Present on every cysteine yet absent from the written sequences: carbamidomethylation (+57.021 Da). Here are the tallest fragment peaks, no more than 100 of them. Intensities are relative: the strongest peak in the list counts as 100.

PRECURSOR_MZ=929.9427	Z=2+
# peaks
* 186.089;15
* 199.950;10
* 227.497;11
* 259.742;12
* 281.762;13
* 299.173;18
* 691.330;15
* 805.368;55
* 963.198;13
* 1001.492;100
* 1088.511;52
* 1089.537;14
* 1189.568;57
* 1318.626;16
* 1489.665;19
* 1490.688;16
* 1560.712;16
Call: IGQAGNETSPVNTENAEK [90%]
Mass error: +0.2 ppm
Bond coverage: 8 of 17
Protein match: Large ribosomal subunit protein bL17m (LOC113495686, A0A7E5VPZ4)
Position in protein: 178-195
Observed mass: 1857.871 Da
Order not shown by the fragments: I1-Q3, G5-N6, P10-V11, T13-K18
Peaks accounted for:
int(GQ) 186.089
b3 299.173
y6 691.330
y7 805.368
y9 1001.492
y10 1088.511
y11 1189.568
y12 1318.626
y14 1489.665
y15 1560.712

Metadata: Species listed for the study: Spodoptera frugiperda and Trichoplusia ni. The sample: strain: High Five; material: cells; extract: tryptic peptides, high pH reversed-phase prefractionated; method: MaxQuant Andromeda peak list, HCD FTMS. Digested with trypsin. Where isotope peaks gave a fragment's charge, it was converted to its singly charged m/z.